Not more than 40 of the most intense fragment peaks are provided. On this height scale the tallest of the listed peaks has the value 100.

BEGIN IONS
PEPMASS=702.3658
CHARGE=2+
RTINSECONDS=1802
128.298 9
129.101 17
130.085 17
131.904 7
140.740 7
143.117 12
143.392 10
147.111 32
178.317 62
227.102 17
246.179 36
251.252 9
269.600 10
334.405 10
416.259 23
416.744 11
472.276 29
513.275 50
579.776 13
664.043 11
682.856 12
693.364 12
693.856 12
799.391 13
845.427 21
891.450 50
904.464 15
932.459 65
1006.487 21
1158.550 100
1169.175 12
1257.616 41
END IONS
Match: AVARDGFQSPEVK
How sure: 0.98
Other candidates: n/a
Calculated monoisotopic mass: 1402.7205 Da
Bonds covered: 6 of 12
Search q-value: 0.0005
Stretches of unproven order: A1-R4, G6-Q8, P10-E11
Peak assignments:
y1 147.111
y2 246.179
y4 472.276
y8 891.450
y9 1006.487
b5 513.275
b8 845.427
b9 932.459
b11 1158.550
b11++ 579.776
b12 1257.616
y1-H2O 129.101
y1-NH3 130.085
a2 143.117
a9 904.464
precursor-H2O++ 693.364
precursor-NH3++ 693.856
internal PE 227.102

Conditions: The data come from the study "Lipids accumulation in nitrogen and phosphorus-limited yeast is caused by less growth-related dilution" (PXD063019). The study covers Yarrowia lipolytica and Rhodotorula toruloides. Sample conditions: strain: IFO0880; material: cells; method: label-free data-dependent acquisition, Orbitrap Fusion Lumos. The enzyme used for digestion was trypsin. Tandem mass spectra were obtained by HCD.